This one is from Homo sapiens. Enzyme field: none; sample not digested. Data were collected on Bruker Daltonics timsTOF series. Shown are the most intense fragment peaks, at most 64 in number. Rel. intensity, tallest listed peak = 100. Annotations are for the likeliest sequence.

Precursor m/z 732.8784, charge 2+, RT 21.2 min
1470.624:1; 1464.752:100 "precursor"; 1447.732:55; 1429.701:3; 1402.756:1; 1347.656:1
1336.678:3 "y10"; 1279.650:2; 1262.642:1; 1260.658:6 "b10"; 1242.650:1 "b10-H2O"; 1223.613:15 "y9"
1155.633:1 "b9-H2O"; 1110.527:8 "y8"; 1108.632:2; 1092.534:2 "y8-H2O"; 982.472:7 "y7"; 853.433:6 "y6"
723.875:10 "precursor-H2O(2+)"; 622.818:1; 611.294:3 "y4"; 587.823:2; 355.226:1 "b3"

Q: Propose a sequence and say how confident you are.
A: QILQEKNRYSW (0.99)

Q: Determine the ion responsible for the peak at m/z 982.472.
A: m/z: 982.472 | Ion: y7 | Description: the last 7 residues (EKNRYSW), charge 1+

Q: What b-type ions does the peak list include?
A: b3 and b10.

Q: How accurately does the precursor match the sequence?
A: The m/z should be 732.8833 in theory, so the error is -6.7 ppm.

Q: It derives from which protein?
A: Interferon-induced GTP-binding protein Mx2 (MX2, P20592), residues 667 to 677.